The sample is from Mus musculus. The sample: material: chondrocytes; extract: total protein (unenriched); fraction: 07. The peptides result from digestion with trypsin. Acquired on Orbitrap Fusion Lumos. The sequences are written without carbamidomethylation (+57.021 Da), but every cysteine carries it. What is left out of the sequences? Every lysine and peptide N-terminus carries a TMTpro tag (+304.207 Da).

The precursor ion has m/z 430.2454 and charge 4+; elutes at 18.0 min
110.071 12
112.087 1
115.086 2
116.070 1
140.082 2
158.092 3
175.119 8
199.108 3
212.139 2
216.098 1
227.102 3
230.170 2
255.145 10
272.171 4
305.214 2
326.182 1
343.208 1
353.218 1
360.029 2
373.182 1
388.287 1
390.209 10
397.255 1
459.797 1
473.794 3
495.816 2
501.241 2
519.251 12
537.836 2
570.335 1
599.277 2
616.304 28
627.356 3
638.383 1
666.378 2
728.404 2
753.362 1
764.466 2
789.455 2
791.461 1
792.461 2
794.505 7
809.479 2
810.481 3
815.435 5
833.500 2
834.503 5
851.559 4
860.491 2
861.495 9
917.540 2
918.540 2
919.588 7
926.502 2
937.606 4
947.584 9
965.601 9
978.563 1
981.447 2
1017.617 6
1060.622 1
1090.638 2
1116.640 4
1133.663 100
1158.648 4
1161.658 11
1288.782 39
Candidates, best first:
1. KNNHPESQR - 99%
PTMs: only the fixed ones
Theoretical neutral mass: 1716.9517 Da
Matched intensity: 29%
Backbone bonds with an ion: 7 of 8
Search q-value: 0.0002
Protein match: CD109 antigen (Cd109, Q8R422)
Protein positions: 402-410
Precursor neutral mass: 1716.952 Da
Residues whose order the peaks leave open: S7-Q8
Peak labels: 175.119 is y1, 390.209 is y3, 519.251 is y4, 616.304 is y5, 753.362 is y6, 981.447 is y8, 851.559 is b2, 965.601 is b3, 158.092 is y1-NH3, 373.182 is y3-NH3, 501.241 is y4-H2O, 599.277 is y5-NH3, 947.584 is b3-H2O, 937.606 is a3, 110.071 is H immonium, 112.087 is R-NH3 immonium, 305.214 is tag ion